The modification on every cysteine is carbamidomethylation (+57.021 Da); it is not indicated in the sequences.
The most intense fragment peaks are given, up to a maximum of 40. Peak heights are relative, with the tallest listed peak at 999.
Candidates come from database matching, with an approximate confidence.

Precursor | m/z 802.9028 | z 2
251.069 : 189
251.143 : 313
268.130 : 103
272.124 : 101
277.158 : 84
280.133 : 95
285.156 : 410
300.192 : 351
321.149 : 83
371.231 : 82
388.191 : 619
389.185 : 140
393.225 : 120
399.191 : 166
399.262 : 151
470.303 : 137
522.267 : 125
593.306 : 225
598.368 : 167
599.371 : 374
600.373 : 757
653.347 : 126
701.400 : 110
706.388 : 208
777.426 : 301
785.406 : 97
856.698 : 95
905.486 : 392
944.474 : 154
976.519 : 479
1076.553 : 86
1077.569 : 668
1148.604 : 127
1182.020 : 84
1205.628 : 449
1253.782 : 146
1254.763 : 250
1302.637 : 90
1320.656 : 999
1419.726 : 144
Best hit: NAVDGATAQALAEAFR (prob. 99%)
PTMs: none | Monoisotopic mass: 1603.7954 Da | Precursor mass error: -2.7 ppm | Share of listed intensity explained: 50% | Backbone bonds with an ion: 12 of 15 | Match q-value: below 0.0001 | Protein: Enoyl-CoA hydratase/isomerase family protein (MXAN_2034, Q1DAR0) | Order not fixed by the main ion series: N1-A2, A14-R16
Identified fragments: y3 at 393.23 | y4 at 522.27 | y5 at 593.31 | y6 at 706.39 | y7 at 777.43 | y8 at 905.49 | y9 at 976.52 | y10 at 1077.57 | y11 at 1148.60 | y12 at 1205.63 | y13 at 1320.66 | y14 at 1419.73 | b3 at 285.16 | y13-H2O at 1302.64 | b3-NH3 at 268.13 | internal VDG at 272.12

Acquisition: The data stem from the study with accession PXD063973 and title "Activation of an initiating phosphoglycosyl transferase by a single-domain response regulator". Source species: Myxococcus xanthus DK 1622. Cells grown exponentially in 1% CTT broth; whole-cell SLS lysis, trypsin digest and DIA, or biotin labelling, streptavidin pull-down and on-bead digest with DDA; nanoLC C18, Orbitrap Exploris 480, HCD. Experimental condition: strain: DK1622 background; material: cells. Digestion protease: trypsin. MS2 spectra: HCD, acquired on Orbitrap Exploris 480.